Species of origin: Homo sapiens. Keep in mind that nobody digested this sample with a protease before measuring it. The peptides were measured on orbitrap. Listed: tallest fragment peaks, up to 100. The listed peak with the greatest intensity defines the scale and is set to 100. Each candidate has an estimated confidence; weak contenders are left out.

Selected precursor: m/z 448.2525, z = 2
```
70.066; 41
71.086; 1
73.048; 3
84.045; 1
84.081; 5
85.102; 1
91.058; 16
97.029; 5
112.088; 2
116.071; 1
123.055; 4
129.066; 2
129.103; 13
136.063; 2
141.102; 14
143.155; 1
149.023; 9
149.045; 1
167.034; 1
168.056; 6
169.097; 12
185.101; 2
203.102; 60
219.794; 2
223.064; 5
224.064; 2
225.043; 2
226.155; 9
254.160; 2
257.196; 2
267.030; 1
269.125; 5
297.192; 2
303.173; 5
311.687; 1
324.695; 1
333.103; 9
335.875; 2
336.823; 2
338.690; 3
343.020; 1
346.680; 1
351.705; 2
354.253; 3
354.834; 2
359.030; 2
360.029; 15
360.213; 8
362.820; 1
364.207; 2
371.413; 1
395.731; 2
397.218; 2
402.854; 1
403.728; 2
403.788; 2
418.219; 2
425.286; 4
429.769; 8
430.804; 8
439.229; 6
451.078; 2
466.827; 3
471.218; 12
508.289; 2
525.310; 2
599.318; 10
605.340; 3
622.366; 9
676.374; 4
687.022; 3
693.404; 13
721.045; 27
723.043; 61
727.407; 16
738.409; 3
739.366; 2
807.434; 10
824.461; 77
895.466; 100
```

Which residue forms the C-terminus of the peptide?
S (serine).

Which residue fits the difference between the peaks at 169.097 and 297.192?
It works out to 128.095, which fits lysine (K) (residue mass 128.095).

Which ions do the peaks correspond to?
70.07 → P immonium
84.08 → K-NH3 immonium
141.10 → a2
169.10 → b2
203.10 → y2
226.16 → int PK
257.20 → int KK
269.13 → int PGN
297.19 → b3
338.69 → b7-NH3^2
364.21 → y7^2
395.73 → b8^2
397.22 → int KPGN
403.73 → y8-H2O^2
425.29 → b4
471.22 → y5
599.32 → y6
622.37 → int PKKPGN
676.37 → b7-NH3
693.40 → b7
727.41 → y7
807.43 → y8-NH3
824.46 → y8

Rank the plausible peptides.
APKKPGNPS
Chance of being right: 98%

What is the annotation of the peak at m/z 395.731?
Assignment for m/z 395.731: b8^2, i.e. the first 8 residues (APKKPGNP), charge 2+.